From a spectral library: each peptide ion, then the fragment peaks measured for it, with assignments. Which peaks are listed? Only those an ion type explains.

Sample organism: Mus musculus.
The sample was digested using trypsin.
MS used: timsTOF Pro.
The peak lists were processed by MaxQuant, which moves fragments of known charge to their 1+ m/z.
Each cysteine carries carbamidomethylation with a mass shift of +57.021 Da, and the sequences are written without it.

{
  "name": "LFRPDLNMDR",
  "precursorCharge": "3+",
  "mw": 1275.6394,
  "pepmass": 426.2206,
  "data": {"233.1639": [12, "a2"], "290.1471": [30, "y2"], "304.1772": [45, "int FR"], "404.1566": [21, "y3-NH3"], "417.2587": [38, "b3"], "421.1852": [155, "y3"], "516.2563": [212, "int FRPD"], "518.2032": [91, "y4-NH3"], "535.2281": [242, "y4"], "571.2543": [14, "int PDLNM"], "573.2835": [30, "y9-H2O 2+"], "629.3409": [614, "b5"], "631.2879": [30, "y5-NH3"], "648.3096": [89, "y5"], "742.4251": [102, "b6"], "745.3310": [12, "y6-H2O"], "763.3378": [46, "y6"], "843.3642": [90, "y7-NH3"], "860.3918": [188, "y7"], "999.4688": [88, "y8-NH3"], "1016.4923": [113, "y8"], "1146.5369": [390, "y9-NH3"], "1163.5596": [999, "y9"]}
}
How sure: confident

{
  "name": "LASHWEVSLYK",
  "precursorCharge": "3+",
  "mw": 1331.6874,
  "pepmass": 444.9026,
  "data": {"278.1216": [299, "int ASH-H2O"], "296.1335": [465, "int ASH"], "310.1755": [480, "y2"], "411.1759": [183, "int SHW"], "415.1981": [159, "int WEV"], "423.2545": [160, "y3"], "482.2111": [253, "int ASHW"], "510.2899": [899, "y4"], "540.2194": [247, "int SHWE"], "609.3601": [214, "y5"], "724.3395": [333, "b6"], "738.4026": [634, "y6"], "892.4309": [229, "b8-H2O"], "924.4792": [999, "y7"], "1043.5267": [211, "y8-H2O"], "1061.5411": [476, "y8"], "1148.5659": [395, "y9"], "1202.5941": [457, "y10-NH3"], "1219.6036": [532, "y10"]}
}
How sure: confident

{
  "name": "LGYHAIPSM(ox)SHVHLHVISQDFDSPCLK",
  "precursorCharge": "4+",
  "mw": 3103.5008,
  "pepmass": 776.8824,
  "data": {"471.2357": [25, "b4"], "517.2794": [47, "y4"], "542.2696": [35, "b5"], "598.7631": [13, "y10 2+"], "655.3551": [46, "b6"], "719.3375": [62, "y6"], "834.4017": [10, "b22 3+"], "866.4047": [65, "y7"], "981.4324": [70, "y8"], "1109.4896": [26, "y9"], "1196.5219": [53, "y10"], "1210.5647": [16, "b11"], "1446.6921": [29, "b13"], "1559.7776": [42, "b14"], "1668.8374": [73, "a15"], "1678.8253": [11, "b15-H2O"], "1696.8313": [225, "b15"], "1767.9048": [40, "a16"], "1795.8987": [265, "b16"], "1880.9893": [37, "a17"], "1894.9395": [16, "y16"], "1908.9846": [148, "b17"], "1978.0123": [26, "b18-H2O"], "1996.0175": [69, "b18"], "2096.0771": [16, "a19"], "2106.0627": [37, "b19-H2O"], "2124.0845": [23, "b19"], "2239.1001": [131, "b20"], "2386.1680": [24, "b21"], "2450.1550": [53, "y21"], "2571.2183": [12, "b23-NH3"], "2588.2346": [19, "b23"], "2634.2805": [28, "y23"], "2754.3223": [14, "y24-NH3"], "2771.3313": [34, "y24"], "2991.4197": [24, "y26"], "3104.5015": [999, "precursor"]}
}
How sure: confident

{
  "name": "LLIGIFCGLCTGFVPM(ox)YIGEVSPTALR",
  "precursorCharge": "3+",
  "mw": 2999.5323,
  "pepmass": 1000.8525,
  "data": {"510.3618": [23, "b5"], "521.2419": [57, "int PM(ox)YI"], "557.3371": [75, "y5"], "603.3273": [14, "y11 2+"], "644.3707": [153, "y6"], "657.4281": [11, "b6"], "707.3065": [27, "int PM(ox)YIGE"], "743.4384": [52, "y7"], "817.4657": [20, "b7"], "872.4824": [31, "y8"], "929.5046": [172, "y9"], "987.5717": [13, "b9"], "1042.5905": [18, "y10"], "1092.5352": [17, "y20 2+"], "1205.6421": [15, "y11"], "1246.0931": [11, "y22 2+"], "1287.6555": [22, "b12-H2O"], "1305.6564": [22, "b12"], "1449.7371": [999, "y13"], "1548.8069": [38, "y14"], "1551.8013": [94, "b14"], "1795.8789": [23, "b16"], "1958.9500": [30, "b17"], "2013.9681": [21, "y18"], "2072.0432": [28, "b18"]}
}
How sure: confident